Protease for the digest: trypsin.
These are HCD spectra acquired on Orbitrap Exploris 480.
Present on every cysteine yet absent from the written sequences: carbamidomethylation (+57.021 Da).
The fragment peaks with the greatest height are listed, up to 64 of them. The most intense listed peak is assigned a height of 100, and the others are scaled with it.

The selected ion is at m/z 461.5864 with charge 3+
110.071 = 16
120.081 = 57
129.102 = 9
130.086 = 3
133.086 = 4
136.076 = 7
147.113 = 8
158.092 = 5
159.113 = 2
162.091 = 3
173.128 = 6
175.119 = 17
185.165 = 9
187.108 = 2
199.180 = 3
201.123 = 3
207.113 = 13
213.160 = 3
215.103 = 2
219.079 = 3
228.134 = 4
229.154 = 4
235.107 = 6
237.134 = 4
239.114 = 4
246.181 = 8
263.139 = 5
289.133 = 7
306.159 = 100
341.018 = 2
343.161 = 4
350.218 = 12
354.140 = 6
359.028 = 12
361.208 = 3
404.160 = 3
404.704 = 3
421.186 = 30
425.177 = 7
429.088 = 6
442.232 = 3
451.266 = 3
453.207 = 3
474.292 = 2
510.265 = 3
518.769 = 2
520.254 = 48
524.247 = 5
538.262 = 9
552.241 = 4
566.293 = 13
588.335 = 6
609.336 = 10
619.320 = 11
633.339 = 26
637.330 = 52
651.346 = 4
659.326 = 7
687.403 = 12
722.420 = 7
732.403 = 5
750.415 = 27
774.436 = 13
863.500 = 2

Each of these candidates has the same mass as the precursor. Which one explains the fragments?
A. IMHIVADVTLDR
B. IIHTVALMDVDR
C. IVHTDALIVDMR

Option C. b and y ion matches: 1 for A, 2 for B and 12 for C.

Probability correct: 99%
Peak labels:
- y(1), 175.119
- y(2), 306.159
- y(3), 421.186
- y(4), 520.254
- y(5), 633.339
- b(2), 213.160
- b(3), 350.218
- b(4), 451.266
- b(5), 566.293
- b(6), 637.330
- b(7), 750.415
- b(8), 863.500
- y(1)-NH3, 158.092
- y(2)-NH3, 289.133
- y(3)-NH3, 404.160
- b(6)-H2O, 619.320
- b(7)-H2O, 732.403
- a(2), 185.165
- a(6), 609.336
- a(7), 722.420
- internal VD-CO, 187.108
- internal VD, 215.103
- internal VH, 237.134
- internal HT, 239.114
- internal HTD, 354.140
- internal HTDA, 425.177
- internal VHTD, 453.207
- immonium H, 110.071